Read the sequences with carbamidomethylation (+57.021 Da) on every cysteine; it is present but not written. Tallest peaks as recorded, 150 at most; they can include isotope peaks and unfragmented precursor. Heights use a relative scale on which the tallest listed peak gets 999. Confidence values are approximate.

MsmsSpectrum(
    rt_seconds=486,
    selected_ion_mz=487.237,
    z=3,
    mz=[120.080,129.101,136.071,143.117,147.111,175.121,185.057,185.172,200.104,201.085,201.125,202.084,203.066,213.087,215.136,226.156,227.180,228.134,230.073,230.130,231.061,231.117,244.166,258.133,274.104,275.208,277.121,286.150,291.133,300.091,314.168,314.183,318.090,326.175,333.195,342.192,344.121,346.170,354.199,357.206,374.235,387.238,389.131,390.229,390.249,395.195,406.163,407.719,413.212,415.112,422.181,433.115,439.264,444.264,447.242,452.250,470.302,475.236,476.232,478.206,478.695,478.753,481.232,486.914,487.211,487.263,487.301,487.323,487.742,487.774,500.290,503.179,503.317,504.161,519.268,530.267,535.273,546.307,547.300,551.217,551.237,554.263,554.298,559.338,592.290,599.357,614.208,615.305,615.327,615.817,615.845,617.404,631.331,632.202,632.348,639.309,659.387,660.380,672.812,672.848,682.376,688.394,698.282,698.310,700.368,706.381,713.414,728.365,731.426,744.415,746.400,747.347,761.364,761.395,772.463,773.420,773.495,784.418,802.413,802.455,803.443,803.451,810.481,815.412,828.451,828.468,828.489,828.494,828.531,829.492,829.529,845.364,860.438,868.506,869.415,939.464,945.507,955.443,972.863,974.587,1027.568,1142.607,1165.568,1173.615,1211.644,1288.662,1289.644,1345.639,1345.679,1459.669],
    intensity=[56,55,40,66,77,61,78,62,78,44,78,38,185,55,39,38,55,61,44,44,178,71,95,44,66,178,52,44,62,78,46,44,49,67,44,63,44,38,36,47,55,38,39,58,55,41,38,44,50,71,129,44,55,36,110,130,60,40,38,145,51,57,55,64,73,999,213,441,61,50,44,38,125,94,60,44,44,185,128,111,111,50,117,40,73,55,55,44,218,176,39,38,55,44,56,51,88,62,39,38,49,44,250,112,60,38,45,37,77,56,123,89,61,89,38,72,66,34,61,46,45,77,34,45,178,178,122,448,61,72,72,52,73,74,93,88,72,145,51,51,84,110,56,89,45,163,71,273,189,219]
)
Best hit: DDSDAQPDILDKK
Confidence: 0.99
Runners-up: n/a
Molecular formula: C60H98N16O26
Theoretical neutral mass: 1458.6838 Da
Matched intensity: 16%
Bond coverage: 10 of 12
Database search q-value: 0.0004
Protein: Transthyretin-like family protein (A0A0K0DSX2)
Organism: Strongyloides stercoralis
Observed mass: 1458.689 Da
Order not shown by the fragments: D8-I9
Peaks accounted for: 147.111: y1; 275.208: y2; 390.229: y3; 503.317: y4; 731.426: y6; 828.489: y7; 1027.568: y9; 1142.607: y10; 615.327: y11^2; 231.061: b2; 318.090: b3; 433.115: b4; 504.161: b5; 632.202: b6; 129.101: y1-H2O; 713.414: y6-H2O; 357.206: y6-H2O^2; 810.481: y7-H2O; 1211.644: y11-H2O; 415.112: b4-H2O; 614.208: b6-H2O; 203.066: a2; 481.232: p-H2O^3; 829.492: y7 M+1

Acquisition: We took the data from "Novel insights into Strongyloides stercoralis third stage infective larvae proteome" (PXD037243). Sampled organism(s): Strongyloides stercoralis. Conditions of this sample: material: infective third-stage larvae (iL3); time: 3 days agar plate culture; extract: RapiGest SF in TEAB lysate, tryptic digest. Digest: trypsin. Acquisition was done on TripleTOF 5600.